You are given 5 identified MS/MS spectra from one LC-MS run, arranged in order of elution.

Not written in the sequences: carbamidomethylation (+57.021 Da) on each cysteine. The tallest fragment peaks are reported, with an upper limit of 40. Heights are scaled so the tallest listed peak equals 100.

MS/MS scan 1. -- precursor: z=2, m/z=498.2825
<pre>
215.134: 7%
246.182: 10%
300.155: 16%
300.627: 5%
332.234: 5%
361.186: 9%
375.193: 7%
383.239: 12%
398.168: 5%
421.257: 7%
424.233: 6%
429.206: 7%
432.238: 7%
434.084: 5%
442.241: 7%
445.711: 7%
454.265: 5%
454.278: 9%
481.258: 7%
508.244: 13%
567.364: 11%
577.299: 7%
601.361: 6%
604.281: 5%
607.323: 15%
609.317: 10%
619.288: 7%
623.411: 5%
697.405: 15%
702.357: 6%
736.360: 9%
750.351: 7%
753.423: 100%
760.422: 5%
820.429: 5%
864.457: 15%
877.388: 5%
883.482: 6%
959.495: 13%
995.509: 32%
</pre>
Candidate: LQ[Deamidated]GEIAHVK (very likely) / LQGEIAHVK selected as M+1 (long shot)
The extra dalton could be deamidation or an isotope peak.
Mods: deamidation on Q2
Elemental formula: C44H74N12O14
Precursor mass error: +5.7 ppm
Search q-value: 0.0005
Source protein: Keratin, type II cytoskeletal 2 epidermal (KRT2, P35908)
Observed mass: 994.550 Da
Order taken from the database: L1-Q2, V8-K9
Fragment matches under the best match: 246.18 (y2) | 300.16 (b3) | 383.24 (y3) | 421.26 (IAHV internal) | 429.21 (b4) | 454.28 (y4) | 567.36 (y5) | 753.42 (y7) | 864.46 (y8-18)

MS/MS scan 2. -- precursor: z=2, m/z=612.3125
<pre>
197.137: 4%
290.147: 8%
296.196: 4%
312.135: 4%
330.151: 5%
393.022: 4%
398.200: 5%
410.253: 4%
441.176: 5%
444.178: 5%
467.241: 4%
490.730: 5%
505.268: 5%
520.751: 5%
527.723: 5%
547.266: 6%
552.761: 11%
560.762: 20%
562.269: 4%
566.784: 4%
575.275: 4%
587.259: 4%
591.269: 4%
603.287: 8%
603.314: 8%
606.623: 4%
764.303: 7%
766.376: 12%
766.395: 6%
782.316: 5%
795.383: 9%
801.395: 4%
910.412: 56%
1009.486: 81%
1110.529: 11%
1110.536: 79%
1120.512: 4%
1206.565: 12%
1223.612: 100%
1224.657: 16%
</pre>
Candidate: ITVN[Deamidated]DKEFEK (near certain)
Mods: deamidation on N4
Elemental formula: C54H86N12O20
Precursor mass error: +1.9 ppm
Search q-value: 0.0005
Source protein: Small ribosomal subunit protein uS9 (rpsI, Q57DW2)
Observed mass: 1222.610 Da
Order taken from the database: D5-E7, F8-K10
Fragment matches: 296.20 (b3-18) | 398.20 (y6^2) | 603.31 (precursor-18^2) | 795.38 (y6) | 801.40 (b7) | 910.41 (y7) | 1009.49 (y8) | 1110.53 (y9) | 1223.61 (precursor)

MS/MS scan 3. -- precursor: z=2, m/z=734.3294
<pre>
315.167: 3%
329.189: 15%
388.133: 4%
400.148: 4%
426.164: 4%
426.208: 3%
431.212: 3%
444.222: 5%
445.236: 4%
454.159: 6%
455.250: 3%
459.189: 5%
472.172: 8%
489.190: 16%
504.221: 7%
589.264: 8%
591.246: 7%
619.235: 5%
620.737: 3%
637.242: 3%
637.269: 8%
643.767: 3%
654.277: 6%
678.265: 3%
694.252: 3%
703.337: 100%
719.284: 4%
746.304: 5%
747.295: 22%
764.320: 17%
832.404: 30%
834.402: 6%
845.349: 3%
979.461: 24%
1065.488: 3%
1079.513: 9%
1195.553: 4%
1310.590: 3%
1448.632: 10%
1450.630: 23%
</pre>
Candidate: ASDNTFQPYN[Deamidated]GPR (very likely)
Mods: deamidation on N10
Elemental formula: C63H90N18O23
Precursor mass error: +1.1 ppm
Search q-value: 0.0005
Observed mass: 1466.644 Da
Order taken from the database: A1-T5, P8-Y9, G11-R13
Fragment matches: 329.19 (y3) | 426.21 (y4-18) | 444.22 (y4) | 472.17 (b5-17) | 489.19 (b5) | 589.26 (y10-17^2) | 619.24 (b6-17) | 746.30 (b7-18) | 747.30 (b7-17) | 764.32 (b7) | 832.40 (y7) | 979.46 (y8)

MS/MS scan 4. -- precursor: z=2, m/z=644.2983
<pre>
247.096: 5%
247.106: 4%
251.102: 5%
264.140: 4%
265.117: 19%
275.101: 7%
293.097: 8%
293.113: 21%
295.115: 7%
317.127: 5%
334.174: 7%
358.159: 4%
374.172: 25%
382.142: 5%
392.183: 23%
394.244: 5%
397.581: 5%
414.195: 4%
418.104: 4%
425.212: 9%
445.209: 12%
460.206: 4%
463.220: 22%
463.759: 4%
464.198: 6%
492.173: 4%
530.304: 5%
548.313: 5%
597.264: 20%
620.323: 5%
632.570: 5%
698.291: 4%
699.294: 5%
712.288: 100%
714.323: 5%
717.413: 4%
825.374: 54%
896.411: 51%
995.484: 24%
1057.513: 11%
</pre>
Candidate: EYVAIN[Deamidated]GDYRS (near certain)
Mods: deamidation on N6
Elemental formula: C56H82N14O21
Precursor mass error: +3.2 ppm
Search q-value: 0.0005
Source protein: Arginine biosynthesis bifunctional protein ArgJ (argJ, Q57AV8)
Observed mass: 1286.582 Da
Order taken from the database: E1-Y2, G7-D8, Y9-S11
Fragment matches: 265.12 (a2) | 275.10 (b2-18) | 293.11 (b2) | 334.17 (YVA internal) | 374.17 (b3-18) | 392.18 (b3) | 425.21 (y3) | 445.21 (b4-18) | 463.22 (b4) | 597.26 (y5) | 712.29 (y6) | 825.37 (y7) | 896.41 (y8) | 995.48 (y9)

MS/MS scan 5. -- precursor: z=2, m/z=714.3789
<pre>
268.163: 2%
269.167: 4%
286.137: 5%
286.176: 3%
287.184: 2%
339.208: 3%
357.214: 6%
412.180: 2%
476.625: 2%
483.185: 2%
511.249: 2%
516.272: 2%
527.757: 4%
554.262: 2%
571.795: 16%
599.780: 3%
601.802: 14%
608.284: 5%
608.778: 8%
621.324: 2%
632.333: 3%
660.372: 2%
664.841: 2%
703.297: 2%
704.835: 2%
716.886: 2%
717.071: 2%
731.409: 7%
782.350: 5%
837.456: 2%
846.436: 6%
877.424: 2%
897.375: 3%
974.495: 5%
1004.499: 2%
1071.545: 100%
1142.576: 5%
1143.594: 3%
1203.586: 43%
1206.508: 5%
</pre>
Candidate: VSVAPQDASVEGLR (near certain)
Mods: none
Elemental formula: C60H102N18O22
Precursor mass error: +1.1 ppm
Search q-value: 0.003
Source protein: Phage-related protein (BruAb1_1862, Q57B10)
Observed mass: 1426.743 Da
Specificity: one end was not made by the enzyme
Order taken from the database: S9-R14
Fragment matches: 268.16 (b3-18) | 286.18 (b3) | 339.21 (b4-18) | 357.21 (b4) | 527.76 (y10-17^2) | 571.80 (y11^2) | 621.32 (y12^2) | 660.37 (y6) | 664.84 (y13^2) | 731.41 (y7) | 846.44 (y8) | 974.50 (y9) | 1071.55 (y10) | 1142.58 (y11)

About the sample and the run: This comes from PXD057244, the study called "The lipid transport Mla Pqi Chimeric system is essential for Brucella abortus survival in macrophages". Derived from Brucella abortus. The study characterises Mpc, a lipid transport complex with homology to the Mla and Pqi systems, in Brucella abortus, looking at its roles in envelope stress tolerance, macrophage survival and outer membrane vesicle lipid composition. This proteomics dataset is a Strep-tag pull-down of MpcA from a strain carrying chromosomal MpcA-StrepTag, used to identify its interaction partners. Sample details: material: cell lysate; extract: Strep-tag affinity pull-down of MpcA (MagStrep XT beads). Peptides were generated by digestion with trypsin. For these measurements the instrument was timsTOF Pro.